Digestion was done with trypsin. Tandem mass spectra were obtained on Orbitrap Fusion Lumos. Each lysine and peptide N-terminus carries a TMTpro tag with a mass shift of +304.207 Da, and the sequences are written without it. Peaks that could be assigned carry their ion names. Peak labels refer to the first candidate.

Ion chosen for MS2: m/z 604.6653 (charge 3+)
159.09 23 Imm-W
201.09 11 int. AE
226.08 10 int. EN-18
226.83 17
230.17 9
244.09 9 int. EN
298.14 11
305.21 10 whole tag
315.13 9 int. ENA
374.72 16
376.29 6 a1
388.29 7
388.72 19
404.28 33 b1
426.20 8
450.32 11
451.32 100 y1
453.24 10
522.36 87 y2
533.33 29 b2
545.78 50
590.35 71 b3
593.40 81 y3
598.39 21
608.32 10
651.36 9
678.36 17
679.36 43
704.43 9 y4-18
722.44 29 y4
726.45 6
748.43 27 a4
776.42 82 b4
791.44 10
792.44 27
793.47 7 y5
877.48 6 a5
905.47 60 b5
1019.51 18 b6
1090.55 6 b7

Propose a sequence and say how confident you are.
VEGWENAEAAK (confident, 99%)

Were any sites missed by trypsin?
Zero.

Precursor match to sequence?
The error is +1.7 ppm, given a calculated m/z of 604.6643.

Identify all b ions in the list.
b1, b2, b3, b4, b5, b6 and b7.

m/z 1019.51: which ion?
For m/z 1019.51, the assignment is b6: the first 6 residues (VEGWEN), charge 1+.